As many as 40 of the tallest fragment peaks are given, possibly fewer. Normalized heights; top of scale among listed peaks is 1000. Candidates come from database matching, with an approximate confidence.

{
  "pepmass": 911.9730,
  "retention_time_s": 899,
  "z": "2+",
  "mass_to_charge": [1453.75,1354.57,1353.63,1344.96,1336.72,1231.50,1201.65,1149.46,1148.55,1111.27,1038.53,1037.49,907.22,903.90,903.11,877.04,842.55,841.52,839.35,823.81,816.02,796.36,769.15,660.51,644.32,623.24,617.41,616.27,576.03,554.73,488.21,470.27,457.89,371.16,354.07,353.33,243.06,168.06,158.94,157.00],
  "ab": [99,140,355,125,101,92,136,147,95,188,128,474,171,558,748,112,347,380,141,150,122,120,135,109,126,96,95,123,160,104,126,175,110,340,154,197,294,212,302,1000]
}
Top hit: QNQVSTQPVPQEPSRK (very high, 99%)
PTMs: none; Elemental formula: C76H127N25O27; Mass error: -1.0 ppm; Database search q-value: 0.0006; From protein: Catenin delta-2 (Ctnnd2, O35927); Neutral mass: 1821.931 Da
Fragment ions: 616.27 = y_5, 841.52 = y_7, 1037.49 = y_9, 1353.63 = y_12, 243.06 = b_2, 371.16 = b_3, 470.27 = b_4, 1336.72 = b_12, 1148.55 = y_10-17, 353.33 = b_3-18, 354.07 = b_3-17, 769.15 = b_7-17, 903.11 = prec-18^2+, 1038.53 = y_9 iso1, 1354.57 = y_12 iso1

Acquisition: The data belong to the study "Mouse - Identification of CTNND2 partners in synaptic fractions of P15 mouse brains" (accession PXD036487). Source species: Mus musculus. Recorded for this sample: strain: Swiss; material: brain synaptic membrane fraction; time: postnatal day 15. Proteolysis: trypsin. MS/MS on Orbitrap Fusion, fragmentation by HCD. Fragment masses are of low resolution, good to about 0.5 m/z.